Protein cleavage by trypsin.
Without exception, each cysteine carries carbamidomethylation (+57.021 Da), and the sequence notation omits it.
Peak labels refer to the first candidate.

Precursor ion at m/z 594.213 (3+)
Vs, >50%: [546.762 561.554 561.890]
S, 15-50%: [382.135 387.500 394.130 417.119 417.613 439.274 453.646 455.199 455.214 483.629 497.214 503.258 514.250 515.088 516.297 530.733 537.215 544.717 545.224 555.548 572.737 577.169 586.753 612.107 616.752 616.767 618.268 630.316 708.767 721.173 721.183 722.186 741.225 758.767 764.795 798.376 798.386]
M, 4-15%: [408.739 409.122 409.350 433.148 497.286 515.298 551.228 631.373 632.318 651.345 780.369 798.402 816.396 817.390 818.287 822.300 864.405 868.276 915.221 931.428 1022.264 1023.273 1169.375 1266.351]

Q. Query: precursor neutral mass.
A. 1779.617 Da, calculated as (m/z − 1.00728) × 3.

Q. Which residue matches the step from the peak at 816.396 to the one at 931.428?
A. The separation is 115.032, consistent with aspartate (D) at residue mass 115.027.

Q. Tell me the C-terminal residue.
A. Arginine, symbol R.

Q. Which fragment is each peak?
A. 515.298 [y4], 630.316 [y5 +D], 816.396 [y7 +GE], 931.428 [y8 +D], 530.733 [y9^2 +E], 616.752 [y11^2 +GD], 822.300 [y14^2 +EDS[Phospho]], 382.135 [b3 +HED], 721.183 [b6 +S[Phospho]GD], 1022.264 [b9 +EDG], 1266.351 [b11 +ED], 497.286 [y4-18], 798.376 [y7-18], 708.767 [y13-98^2], 561.554 [p-98^3], 561.890 [p-98^3 isotope], 1023.273 [b9 isotope]

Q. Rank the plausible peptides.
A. HEDS[Phospho]GDEDGEDPDKR, probability 0.99

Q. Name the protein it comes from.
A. Histone deacetylase 2 (HDAC2, Q92769), residues 391 to 405.

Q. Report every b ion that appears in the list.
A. b3, b6, b9 and b11.